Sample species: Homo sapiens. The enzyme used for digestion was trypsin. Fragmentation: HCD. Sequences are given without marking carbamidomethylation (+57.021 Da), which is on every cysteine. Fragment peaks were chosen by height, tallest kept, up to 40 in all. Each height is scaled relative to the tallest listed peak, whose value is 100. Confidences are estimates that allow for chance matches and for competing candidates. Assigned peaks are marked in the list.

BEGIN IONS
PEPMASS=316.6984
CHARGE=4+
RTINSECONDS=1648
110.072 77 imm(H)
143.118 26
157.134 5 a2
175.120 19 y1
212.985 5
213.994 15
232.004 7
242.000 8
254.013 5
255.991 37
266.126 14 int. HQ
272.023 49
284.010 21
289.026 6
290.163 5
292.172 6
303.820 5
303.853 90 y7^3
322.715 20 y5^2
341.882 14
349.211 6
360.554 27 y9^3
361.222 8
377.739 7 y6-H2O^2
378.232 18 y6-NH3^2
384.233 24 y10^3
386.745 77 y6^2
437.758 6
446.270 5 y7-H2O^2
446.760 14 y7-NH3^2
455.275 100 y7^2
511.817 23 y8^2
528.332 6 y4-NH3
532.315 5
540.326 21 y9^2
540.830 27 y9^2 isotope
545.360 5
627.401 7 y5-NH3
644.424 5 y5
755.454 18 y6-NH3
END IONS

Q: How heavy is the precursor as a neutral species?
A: The m/z less the proton mass (1.00728), all multiplied by 4, is 1262.764 Da.

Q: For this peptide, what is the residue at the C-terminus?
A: Arginine, symbol R.

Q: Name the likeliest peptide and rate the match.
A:
#1 LAGLHQVTRLR, 0.99

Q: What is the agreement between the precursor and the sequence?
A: From the calculated m/z, 316.6966, an error of +5.8 ppm follows.

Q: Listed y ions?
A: y1, y5, y6, y7, y8, y9 and y10.

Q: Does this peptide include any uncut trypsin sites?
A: The chain stayed uncut after R9, which makes 1.

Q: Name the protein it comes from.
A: Ribonuclease P protein subunit p25 (RPP25, Q9BUL9), residues 88 to 98.